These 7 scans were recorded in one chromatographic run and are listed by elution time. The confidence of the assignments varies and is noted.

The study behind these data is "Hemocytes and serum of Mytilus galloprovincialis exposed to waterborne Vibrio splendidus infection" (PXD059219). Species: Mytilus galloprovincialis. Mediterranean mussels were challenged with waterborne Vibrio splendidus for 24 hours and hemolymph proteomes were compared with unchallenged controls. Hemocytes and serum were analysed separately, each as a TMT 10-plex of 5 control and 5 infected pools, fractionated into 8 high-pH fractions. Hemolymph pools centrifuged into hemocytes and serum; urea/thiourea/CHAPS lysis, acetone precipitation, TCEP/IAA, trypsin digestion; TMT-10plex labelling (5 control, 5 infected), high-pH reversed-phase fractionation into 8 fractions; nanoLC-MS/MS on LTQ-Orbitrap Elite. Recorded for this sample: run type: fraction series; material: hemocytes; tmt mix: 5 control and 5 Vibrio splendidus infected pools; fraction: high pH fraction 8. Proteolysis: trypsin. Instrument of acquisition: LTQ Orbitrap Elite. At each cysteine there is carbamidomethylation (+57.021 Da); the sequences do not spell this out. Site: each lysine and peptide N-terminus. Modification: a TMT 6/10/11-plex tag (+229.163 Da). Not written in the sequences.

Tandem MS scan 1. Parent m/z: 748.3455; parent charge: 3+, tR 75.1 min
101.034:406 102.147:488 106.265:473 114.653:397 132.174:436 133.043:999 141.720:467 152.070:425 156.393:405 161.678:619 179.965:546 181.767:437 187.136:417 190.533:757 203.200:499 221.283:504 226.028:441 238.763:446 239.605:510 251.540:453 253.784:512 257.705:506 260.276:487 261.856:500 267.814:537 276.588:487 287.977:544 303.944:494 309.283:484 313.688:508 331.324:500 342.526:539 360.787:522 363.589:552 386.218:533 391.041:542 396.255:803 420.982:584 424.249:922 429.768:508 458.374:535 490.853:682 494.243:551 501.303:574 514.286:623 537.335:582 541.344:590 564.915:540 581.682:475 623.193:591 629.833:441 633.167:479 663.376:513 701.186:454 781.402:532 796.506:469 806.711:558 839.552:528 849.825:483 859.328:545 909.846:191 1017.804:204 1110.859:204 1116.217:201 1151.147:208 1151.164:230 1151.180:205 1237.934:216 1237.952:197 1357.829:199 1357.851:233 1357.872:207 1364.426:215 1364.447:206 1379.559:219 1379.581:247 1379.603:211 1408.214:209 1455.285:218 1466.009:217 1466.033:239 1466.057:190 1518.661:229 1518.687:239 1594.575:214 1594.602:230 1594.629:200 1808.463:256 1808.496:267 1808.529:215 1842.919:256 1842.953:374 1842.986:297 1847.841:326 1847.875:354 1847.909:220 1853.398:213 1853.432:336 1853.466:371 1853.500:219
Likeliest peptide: no peptide assigned

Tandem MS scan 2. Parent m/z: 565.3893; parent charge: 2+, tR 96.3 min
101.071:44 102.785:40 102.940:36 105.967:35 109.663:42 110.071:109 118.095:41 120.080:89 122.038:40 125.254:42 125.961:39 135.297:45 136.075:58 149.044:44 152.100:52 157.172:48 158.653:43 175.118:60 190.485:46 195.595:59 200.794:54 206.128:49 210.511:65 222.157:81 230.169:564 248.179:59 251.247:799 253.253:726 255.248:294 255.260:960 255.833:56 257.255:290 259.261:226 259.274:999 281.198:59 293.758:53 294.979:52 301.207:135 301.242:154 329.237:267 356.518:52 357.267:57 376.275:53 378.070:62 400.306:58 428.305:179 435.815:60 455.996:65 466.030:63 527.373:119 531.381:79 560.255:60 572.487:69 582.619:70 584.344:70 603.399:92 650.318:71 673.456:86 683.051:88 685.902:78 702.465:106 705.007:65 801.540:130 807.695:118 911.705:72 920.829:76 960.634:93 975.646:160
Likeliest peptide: VVVGGLK [possible, 40%]
Ions assigned: cleaved tag at 230.169; a1 at 301.242; b1 at 329.237; y1 at 376.275; a2 at 400.306; b2 at 428.305; b3 at 527.373; y4 at 603.399; y5 at 702.465; y6 at 801.540

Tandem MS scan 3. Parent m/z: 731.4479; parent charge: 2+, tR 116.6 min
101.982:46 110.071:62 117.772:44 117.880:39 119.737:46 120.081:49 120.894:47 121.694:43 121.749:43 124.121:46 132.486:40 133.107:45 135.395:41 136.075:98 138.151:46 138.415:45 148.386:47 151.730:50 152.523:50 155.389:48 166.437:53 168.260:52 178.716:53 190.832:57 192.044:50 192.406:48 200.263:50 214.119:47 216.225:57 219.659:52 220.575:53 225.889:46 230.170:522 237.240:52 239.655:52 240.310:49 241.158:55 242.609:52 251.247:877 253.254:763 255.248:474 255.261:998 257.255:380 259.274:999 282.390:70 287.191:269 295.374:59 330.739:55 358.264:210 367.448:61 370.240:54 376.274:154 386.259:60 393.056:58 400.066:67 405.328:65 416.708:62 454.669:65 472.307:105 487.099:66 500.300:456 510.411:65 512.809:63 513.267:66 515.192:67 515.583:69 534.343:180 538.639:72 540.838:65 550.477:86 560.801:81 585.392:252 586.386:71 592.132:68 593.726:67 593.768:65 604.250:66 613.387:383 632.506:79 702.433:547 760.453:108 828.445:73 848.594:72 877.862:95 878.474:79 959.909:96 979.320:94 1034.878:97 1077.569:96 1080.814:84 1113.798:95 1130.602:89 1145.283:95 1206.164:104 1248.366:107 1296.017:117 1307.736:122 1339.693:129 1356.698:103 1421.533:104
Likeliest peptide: GVNLFPAGTK [probable, 85%]
Modifications: only the fixed ones; Monoisotopic mass: 1460.8757 Da; Cleavages seen: 7 of 9
Ions assigned: imm(F) at 120.081; cleaved tag at 230.170; b1 at 287.191; a2 at 358.264; y1 at 376.274; b2 at 386.259; a3 at 472.307; b3 at 500.300; y3 at 534.343; a4 at 585.392; b4 at 613.387; y5 at 702.433; b5 at 760.453

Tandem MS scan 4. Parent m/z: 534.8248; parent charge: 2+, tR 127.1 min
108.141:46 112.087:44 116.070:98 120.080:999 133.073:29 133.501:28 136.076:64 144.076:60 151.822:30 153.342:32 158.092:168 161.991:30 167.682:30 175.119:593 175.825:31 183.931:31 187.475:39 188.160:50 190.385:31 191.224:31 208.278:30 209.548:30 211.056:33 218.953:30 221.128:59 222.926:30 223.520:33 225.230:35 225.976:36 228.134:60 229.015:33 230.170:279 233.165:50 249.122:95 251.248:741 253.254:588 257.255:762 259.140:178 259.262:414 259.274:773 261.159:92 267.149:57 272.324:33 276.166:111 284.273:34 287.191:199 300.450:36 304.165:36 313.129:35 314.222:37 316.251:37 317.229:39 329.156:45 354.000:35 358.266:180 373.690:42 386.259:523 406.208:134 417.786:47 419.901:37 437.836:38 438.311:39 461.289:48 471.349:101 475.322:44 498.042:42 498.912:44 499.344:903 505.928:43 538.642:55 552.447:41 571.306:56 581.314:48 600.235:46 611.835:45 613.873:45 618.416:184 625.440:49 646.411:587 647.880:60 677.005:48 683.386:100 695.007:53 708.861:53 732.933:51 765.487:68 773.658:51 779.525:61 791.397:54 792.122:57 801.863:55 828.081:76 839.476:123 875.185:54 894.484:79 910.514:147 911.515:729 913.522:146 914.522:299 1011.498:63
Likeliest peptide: GVLFFTR [likely, 65%]
Ions assigned: imm(R-NH3) at 112.087; imm(F) at 120.080; y1-NH3 at 158.092; y1 at 175.119; cleaved tag at 230.170; y2-NH3 at 259.140; y2 at 276.166; b1 at 287.191; a2 at 358.266; b2 at 386.259; y3-NH3 at 406.208; a3 at 471.349; b3 at 499.344; a4 at 618.416; b4 at 646.411; y5 at 683.386

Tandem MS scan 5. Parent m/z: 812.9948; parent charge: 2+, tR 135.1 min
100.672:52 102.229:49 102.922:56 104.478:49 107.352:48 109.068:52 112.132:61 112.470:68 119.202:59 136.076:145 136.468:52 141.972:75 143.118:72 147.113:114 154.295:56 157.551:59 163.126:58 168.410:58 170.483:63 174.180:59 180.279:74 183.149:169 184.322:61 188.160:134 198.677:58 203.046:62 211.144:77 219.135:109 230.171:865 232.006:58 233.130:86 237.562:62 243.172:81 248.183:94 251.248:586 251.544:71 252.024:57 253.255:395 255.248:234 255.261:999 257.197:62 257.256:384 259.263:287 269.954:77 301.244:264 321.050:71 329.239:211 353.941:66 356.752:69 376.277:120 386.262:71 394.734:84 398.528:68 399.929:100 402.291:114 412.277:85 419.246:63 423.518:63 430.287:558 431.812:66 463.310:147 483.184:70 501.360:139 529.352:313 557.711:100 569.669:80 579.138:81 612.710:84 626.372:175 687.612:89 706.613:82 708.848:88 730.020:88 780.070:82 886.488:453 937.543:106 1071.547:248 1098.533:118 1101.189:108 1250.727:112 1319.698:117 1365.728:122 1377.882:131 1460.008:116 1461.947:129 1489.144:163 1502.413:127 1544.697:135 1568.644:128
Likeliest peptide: VTVPLPYYSK [probable, 85%]
Modifications: only the fixed ones; Monoisotopic mass: 1623.9642 Da; Cleavages seen: 7 of 9
Ions assigned: imm(Y) at 136.076; cleaved tag at 230.171; a1 at 301.244; b1 at 329.239; y1 at 376.277; a2 at 402.291; b2-H2O at 412.277; b2 at 430.287; y2 at 463.310; a3 at 501.360; b3 at 529.352; y3 at 626.372; y5 at 886.488

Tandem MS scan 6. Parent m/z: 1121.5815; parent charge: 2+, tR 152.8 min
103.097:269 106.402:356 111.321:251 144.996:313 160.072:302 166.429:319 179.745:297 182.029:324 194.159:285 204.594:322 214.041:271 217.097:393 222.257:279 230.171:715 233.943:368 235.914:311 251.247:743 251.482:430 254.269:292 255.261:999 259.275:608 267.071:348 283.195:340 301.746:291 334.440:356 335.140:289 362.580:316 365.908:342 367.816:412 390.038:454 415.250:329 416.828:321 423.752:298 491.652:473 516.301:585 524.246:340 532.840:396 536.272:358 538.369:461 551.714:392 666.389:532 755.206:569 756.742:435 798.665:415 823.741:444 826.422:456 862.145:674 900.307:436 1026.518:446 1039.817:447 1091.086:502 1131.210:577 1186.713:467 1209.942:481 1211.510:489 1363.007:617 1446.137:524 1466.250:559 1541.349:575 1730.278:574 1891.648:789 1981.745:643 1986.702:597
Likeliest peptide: QGTYFFGGTVMSAPPSPLR [possible, 60%]
Ions assigned: cleaved tag at 230.171; b2 at 415.250; b3 at 516.301; y6 at 666.389; b5 at 826.422

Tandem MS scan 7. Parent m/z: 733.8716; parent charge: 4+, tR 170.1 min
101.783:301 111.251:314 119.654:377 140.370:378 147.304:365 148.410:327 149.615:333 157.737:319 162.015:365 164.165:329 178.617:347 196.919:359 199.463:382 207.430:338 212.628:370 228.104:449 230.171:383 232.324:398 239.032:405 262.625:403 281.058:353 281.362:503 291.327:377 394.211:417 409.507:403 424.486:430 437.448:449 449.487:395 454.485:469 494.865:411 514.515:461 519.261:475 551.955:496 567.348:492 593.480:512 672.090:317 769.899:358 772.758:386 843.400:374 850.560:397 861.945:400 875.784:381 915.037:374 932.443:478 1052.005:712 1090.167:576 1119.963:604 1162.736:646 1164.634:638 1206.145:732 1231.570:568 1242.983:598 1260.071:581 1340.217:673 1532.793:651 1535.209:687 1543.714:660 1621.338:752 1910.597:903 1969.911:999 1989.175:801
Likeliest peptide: none found